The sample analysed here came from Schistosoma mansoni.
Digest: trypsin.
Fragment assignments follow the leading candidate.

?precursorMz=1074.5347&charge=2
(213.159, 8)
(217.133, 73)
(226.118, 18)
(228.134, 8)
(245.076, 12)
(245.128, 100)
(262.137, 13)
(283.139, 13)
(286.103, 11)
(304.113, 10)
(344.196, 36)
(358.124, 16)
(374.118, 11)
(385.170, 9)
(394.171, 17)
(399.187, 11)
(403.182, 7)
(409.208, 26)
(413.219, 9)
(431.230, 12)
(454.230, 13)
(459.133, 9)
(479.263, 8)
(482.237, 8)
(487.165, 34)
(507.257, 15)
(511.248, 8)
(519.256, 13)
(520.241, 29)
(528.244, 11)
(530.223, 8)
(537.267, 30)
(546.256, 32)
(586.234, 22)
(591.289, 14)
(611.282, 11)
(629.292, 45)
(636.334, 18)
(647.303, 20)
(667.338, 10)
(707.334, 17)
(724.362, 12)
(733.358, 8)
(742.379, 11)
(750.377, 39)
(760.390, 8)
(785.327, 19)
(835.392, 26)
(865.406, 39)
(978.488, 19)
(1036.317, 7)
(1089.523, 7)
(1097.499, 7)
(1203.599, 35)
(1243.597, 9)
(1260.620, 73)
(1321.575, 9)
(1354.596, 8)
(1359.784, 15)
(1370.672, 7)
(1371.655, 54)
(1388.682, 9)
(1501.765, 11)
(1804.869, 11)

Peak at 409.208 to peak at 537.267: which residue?
The residue mass of glutamine (Q) is 128.059, which matches the gap of 128.059.

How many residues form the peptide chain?
19 residues in total.

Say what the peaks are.
262.14 -> y2+ +DK, 409.21 -> y3+ +F, 537.27 -> y4+ +Q, 636.33 -> y5+ +V, 750.38 -> y6+ +N, 865.41 -> y7+ +D, 978.49 -> y8+ +I, 1203.60 -> y10+ +PQ, 1260.62 -> y11+ +G, 1388.68 -> y12+ +Q, 1501.77 -> y13+ +I, 1804.87 -> y16+ +SDT, 245.13 -> b2+ +PF, 344.20 -> b3+ +V, 431.23 -> b4+ +S, 546.26 -> b5+ +D, 647.30 -> b6+ +T, 760.39 -> b7+ +I, 519.26 -> y4-H2O+, 520.24 -> y4-NH3+, 733.36 -> y6-NH3+, 1089.52 -> y9-NH3+, 1243.60 -> y11-NH3+, 1370.67 -> y12-H2O+, 1371.66 -> y12-NH3+, 413.22 -> b4-H2O+, 528.24 -> b5-H2O+, 629.29 -> b6-H2O+, 742.38 -> b7-H2O+, 217.13 -> a2+, 226.12 -> int(PQ), 228.13 -> int(VQ), 283.14 -> int(QGP), 286.10 -> int(SDT-H2O), 304.11 -> int(SDT), 403.18 -> int(VSDT), 454.23 -> int(PQID), 667.34 -> int(PQIDNV)

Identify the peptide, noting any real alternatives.
  PFVSDTIQGPQIDNVQFDK, very high, 99%

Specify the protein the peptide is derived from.
Aldehyde dehydrogenase,putative (G4LWI3), residues 325 to 343 (shared; other genes: 2).

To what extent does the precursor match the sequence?
The computed m/z is 1074.5340; the error is therefore +0.6 ppm.

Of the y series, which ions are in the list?
y2, y3, y4, y5, y6, y7, y8, y10, y11, y12, y13 and y16.